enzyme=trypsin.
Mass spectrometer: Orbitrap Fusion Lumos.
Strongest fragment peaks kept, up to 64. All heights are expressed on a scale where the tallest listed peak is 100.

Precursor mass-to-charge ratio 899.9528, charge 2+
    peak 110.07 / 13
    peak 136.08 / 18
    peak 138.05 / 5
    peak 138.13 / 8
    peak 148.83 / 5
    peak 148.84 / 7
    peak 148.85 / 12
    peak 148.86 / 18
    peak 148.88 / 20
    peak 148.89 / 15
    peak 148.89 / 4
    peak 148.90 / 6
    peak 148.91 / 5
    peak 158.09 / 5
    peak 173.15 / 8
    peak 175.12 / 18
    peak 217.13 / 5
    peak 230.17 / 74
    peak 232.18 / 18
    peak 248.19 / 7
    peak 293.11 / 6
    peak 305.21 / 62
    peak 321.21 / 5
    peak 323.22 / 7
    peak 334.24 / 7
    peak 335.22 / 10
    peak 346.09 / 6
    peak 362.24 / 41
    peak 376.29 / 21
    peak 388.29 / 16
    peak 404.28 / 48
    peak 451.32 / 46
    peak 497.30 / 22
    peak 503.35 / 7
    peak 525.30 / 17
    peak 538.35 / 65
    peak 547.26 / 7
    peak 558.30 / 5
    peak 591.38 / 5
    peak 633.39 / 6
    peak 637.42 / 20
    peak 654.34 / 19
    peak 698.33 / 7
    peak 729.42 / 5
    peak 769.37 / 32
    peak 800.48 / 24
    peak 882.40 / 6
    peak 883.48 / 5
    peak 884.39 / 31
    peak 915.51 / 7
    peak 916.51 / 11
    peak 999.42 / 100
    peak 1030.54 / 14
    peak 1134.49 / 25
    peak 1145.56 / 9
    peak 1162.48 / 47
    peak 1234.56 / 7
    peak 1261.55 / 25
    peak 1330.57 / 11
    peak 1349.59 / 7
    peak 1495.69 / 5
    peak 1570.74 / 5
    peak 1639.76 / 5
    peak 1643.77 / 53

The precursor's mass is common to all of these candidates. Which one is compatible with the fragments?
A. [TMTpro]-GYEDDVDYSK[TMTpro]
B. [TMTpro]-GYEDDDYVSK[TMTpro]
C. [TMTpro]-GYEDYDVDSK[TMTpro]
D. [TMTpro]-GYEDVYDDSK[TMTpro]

B - [TMTpro]-GYEDDDYVSK[TMTpro].

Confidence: very high, 99%
Interpreted peaks: y(1) 451.32 | y(2) 538.35 | y(3) 637.42 | y(4) 800.48 | y(5) 915.51 | y(6) 1030.54 | y(7) 1145.56 | b(1) 362.24 | b(2) 525.30 | b(3) 654.34 | b(4) 769.37 | b(5) 884.39 | b(6) 999.42 | b(7) 1162.48 | b(8) 1261.55 | b(9)-H2O 1330.57 | a(1) 334.24 | a(2) 497.30 | a(7) 1134.49 | internal-YE 293.11 | internal-DDD 346.09 | imm Y 136.08 | whole tag 305.21